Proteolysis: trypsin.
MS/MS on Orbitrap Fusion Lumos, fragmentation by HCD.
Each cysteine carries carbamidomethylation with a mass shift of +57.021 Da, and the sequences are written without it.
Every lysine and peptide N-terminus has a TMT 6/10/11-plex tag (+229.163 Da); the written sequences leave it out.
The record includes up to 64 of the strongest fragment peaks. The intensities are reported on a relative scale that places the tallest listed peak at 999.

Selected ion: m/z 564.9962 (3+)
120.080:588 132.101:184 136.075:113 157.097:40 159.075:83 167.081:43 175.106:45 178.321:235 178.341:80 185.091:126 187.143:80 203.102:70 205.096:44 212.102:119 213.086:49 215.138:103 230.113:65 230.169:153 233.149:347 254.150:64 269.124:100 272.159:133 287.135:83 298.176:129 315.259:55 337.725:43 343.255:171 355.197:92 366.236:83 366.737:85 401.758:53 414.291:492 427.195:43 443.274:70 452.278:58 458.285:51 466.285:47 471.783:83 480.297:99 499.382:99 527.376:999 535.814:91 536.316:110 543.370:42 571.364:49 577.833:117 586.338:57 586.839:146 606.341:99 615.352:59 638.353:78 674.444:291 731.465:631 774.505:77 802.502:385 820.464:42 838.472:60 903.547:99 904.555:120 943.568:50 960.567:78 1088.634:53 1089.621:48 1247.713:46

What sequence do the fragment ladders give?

The precursor's neutral mass is 1691.967 Da, given m/z 564.9962 and charge 3+.

b ladder (N-terminus first), start = proton (1.007):
b1 343.255: +342.248 = L/I with the terminal +229.16
b2 414.291: +71.036 = A
b3 527.376: +113.085 = L/I
b4 674.444: +147.068 = F
b5 731.465: +57.021 = G
b6 802.502: +71.037 = A
b7 903.547: +101.045 = T
b8 960.567: +57.020 = G
b9 1088.634: +128.067 = Q
Going from the last b ion to the whole peptide (MH+ minus water): 586.33 = a gap that this step does not resolve

These singly charged ions give only part of the sequence: LALFGATGQ[586.33 Da]. Mass does not tell L from I, so L stands for either.

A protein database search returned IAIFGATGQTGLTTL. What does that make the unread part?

586.33 = TGLTTL (calculated 586.333)
Total: 1691.966 Da calculated, 1691.967 Da from the precursor.

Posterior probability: 0.99
Ion assignments: imm F 120.08, y1 132.10, int(TG) 159.08, int(TT-CO) 175.11, int(TT-H2O) 185.09, int(TT) 203.10, int(FG) 205.10, int(QT-H2O) 212.10, y2-H2O 215.14, int(QT) 230.11, whole tag 230.17, y2 233.15, int(TGL-H2O) 254.15, int(TGQ-H2O) 269.12, int(TGL) 272.16, int(TGQ) 287.14, a1 315.26, b1 343.26, b2 414.29, a3 499.38, b3 527.38, b4 674.44, b5 731.47, a6 774.51, b6 802.50, b7 903.55, b8 960.57, b9 1088.63